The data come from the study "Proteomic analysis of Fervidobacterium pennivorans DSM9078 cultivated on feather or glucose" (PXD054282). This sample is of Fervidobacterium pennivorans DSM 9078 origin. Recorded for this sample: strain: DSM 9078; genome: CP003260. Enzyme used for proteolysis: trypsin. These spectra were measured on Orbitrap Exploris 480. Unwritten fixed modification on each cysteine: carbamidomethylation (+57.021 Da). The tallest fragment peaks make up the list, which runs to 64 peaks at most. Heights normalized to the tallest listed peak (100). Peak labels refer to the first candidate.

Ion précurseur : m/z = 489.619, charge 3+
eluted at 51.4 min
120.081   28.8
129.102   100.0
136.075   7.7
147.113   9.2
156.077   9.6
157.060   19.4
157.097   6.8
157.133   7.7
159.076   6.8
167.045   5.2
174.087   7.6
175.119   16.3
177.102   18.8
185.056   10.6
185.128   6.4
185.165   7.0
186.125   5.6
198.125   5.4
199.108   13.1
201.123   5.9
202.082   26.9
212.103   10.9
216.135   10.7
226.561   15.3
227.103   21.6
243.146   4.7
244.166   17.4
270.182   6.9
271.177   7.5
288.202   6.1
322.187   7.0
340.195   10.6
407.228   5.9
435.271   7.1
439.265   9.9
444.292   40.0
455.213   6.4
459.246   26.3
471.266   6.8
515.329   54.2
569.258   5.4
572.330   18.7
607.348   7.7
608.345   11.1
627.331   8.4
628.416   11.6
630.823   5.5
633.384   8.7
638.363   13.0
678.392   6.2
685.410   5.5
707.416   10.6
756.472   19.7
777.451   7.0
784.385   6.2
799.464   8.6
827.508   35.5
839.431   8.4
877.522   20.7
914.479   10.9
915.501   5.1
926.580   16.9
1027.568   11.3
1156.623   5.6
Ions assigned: a2 (174.087); y1 (175.119); b2-NH3 (185.056); b2 (202.082); internal-GVI (270.182); y2-NH3 (271.177); y2 (288.202); internal-PNK (340.195); internal-PNKV (439.265); y4 (444.292); y5 (515.329); y6 (628.416); y13^2 (633.384); y8 (756.472); y9 (827.508); b9 (839.431); y10 (926.580)
Suggested sequence: SNPNKVAGALAGVIR (confidence 99%)
PTMs: none | Chemical formula: C63H111N21O19 | Monoisotopic mass: 1465.8365 Da | Intensity explained: 34% | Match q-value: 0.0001 | Protein: Stage V sporulation protein S (Ferpe_1257, H9UCU4) | Position in protein: 10-24 | Protein's organism: Fervidobacterium pennivorans | Precursor neutral mass: 1465.835 Da | Stretches of unproven order: S1-N2, P3-K5, G8-A9, G12-V13